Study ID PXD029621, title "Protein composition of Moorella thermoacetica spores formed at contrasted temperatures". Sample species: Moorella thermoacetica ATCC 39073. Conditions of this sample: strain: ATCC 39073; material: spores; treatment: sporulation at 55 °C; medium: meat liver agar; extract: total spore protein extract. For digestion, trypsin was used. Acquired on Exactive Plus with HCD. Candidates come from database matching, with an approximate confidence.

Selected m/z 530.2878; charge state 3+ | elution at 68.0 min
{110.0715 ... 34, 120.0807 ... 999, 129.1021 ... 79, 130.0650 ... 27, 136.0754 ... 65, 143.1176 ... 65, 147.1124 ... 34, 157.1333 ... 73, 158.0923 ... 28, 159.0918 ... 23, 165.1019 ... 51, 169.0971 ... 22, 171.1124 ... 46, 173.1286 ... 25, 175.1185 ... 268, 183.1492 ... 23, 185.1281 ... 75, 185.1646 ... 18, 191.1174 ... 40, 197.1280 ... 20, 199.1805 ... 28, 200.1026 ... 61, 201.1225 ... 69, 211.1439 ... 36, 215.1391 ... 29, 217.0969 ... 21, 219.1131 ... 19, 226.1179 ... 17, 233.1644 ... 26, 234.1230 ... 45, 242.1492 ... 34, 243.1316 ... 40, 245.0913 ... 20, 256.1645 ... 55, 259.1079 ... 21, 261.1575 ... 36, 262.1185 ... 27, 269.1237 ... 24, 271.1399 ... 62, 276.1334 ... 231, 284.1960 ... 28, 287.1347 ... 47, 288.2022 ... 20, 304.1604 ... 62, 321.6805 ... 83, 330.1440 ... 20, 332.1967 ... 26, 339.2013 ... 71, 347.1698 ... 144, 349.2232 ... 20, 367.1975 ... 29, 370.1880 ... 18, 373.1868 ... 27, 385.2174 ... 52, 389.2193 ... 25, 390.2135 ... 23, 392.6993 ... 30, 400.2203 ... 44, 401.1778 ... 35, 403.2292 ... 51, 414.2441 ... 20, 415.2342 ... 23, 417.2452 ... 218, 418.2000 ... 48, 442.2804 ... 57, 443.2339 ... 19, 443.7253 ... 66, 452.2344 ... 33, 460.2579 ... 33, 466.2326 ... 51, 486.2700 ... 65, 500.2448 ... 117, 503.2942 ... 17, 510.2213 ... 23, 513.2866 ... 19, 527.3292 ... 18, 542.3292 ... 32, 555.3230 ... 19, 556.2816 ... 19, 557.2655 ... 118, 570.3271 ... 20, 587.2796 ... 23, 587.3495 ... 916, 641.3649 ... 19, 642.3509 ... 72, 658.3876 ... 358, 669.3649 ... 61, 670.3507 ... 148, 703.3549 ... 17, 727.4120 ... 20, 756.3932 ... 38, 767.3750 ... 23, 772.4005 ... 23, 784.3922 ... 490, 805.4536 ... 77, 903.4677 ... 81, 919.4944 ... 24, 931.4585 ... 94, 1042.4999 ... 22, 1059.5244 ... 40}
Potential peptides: {"DLRDGINFAGLLER": "99%"}
Elemental formula: C69H113N21O22
Calculated mass: 1587.8369 Da
Explained intensity: 70%
Backbone bonds with an ion: 11 of 13
Neutral mass: 1587.842 Da
Interpreted peaks: y1 175.1185, y2 304.1604, y3 417.2452, y5 587.3495, y6 658.3876, y7 805.4536, y7^2 403.2292, y8 919.4944, b3 385.2174, b4 500.2448, b5 557.2655, b6 670.3507, b7 784.3922, b7^2 392.6993, b8 931.4585, b8^2 466.2326, b10 1059.5244, y1-17 158.0923, y2-17 287.1347, y3-17 400.2203, y5-17 570.3271, y6-17 641.3649, b10-17 1042.4999, a2 201.1225, a6 642.3509, a7 756.3932, a8 903.4677, GI-28 internal 143.1176, GI internal 171.1124, FA-28 internal 191.1174, LE-28 internal 215.1391, FA internal 219.1131, NF-28 internal 234.1230, AGL internal 242.1492, LE internal 243.1316, NF internal 262.1185, FAG internal 276.1334, GLL internal 284.1960, FAGL internal 389.2193, immonium F 120.0807